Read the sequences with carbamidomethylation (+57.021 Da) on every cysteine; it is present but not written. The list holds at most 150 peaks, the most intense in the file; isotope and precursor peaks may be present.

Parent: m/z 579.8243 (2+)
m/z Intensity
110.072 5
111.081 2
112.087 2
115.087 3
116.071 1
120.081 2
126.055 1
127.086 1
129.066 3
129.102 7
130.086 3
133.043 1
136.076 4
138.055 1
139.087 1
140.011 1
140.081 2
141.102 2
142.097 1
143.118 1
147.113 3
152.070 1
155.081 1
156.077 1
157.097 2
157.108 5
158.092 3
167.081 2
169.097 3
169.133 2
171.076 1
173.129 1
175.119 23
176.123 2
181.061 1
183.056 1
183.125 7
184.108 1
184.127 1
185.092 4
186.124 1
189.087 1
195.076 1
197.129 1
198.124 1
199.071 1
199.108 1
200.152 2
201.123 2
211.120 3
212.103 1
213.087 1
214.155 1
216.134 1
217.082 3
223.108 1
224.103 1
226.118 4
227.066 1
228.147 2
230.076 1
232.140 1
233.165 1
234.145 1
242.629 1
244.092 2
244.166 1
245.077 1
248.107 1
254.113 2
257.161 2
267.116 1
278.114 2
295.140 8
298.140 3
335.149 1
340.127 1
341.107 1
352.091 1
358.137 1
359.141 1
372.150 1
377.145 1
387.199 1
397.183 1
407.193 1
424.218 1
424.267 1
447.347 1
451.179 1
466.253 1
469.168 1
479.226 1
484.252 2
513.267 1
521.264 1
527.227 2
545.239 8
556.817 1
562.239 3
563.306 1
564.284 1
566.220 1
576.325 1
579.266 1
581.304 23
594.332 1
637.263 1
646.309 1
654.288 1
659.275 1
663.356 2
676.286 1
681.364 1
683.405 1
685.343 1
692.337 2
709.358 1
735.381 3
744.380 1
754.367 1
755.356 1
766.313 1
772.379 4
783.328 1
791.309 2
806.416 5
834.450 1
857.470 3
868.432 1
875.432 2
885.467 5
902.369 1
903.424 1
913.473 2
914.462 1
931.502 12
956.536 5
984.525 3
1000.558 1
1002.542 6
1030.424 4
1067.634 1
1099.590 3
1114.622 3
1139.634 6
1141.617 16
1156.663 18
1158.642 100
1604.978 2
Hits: {"RAPVTCSIVR": "very strong, 99%"}
Mods: only the fixed ones; Formula: C48H87N17O14S; Calculated mass: 1157.6339 Da; Observed mass: 1157.634 Da
Peak labels: 112.09: Imm-R-NH3; 133.04: Imm-C(cam); 157.11: y(1)-H2O; 158.09: y(1)-NH3; 175.12: y(1); 176.12: y(1) iso1; 200.15: a(2); 211.12: b(2)-NH3; 228.15: b(2); 257.16: y(2)-NH3; 424.27: b(4); 466.25: y(8)²⁺; 484.25: b(9)-NH3²⁺; 545.24: PVTCS internal; 685.34: b(6); 735.38: y(6); 744.38: a(7); 754.37: b(7)-H2O; 755.36: b(7)-NH3; 772.38: b(7); 834.45: y(7); 857.47: a(8); 868.43: b(8)-NH3; 885.47: b(8); 914.46: y(8)-NH3; 931.50: y(8); 956.54: a(9); 984.53: b(9); 1002.54: y(9); 1158.64: prec

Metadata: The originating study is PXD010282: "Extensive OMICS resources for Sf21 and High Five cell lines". Organisms in this study: Spodoptera frugiperda and Trichoplusia ni. Sample details: strain: Sf21; material: cells; extract: tryptic peptides, high pH reversed-phase prefractionated; method: MaxQuant Andromeda peak list, HCD FTMS. Cleavage enzyme: trypsin. Note that fragments of known charge are reported as if singly charged.